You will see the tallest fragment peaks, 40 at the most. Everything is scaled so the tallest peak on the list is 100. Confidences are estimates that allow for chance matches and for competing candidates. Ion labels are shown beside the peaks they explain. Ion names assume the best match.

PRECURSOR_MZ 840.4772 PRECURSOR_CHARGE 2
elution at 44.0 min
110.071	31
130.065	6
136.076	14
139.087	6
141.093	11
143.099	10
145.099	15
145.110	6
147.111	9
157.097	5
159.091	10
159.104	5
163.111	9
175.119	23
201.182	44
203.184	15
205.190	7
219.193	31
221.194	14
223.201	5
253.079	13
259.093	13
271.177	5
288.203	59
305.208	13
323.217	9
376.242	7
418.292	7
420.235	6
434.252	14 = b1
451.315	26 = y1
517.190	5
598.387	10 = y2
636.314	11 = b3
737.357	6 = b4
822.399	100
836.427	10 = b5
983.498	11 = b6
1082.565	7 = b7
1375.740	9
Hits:
  (itraq8)-ESDTVFVFK(itraq8), 99%
Modifications: an iTRAQ 8-plex tag on the N-terminus and an iTRAQ 8-plex tag on K9 | Error: +0.4 ppm | Matched intensity: 15% | Measured neutral mass: 1678.940 Da | Order taken from the database: S2-D3

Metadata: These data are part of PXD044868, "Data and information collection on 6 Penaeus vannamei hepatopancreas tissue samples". The sample was sourced from Penaeus vannamei. Proteolytic enzyme: trypsin. What were the spectra measured on? Q Exactive HF.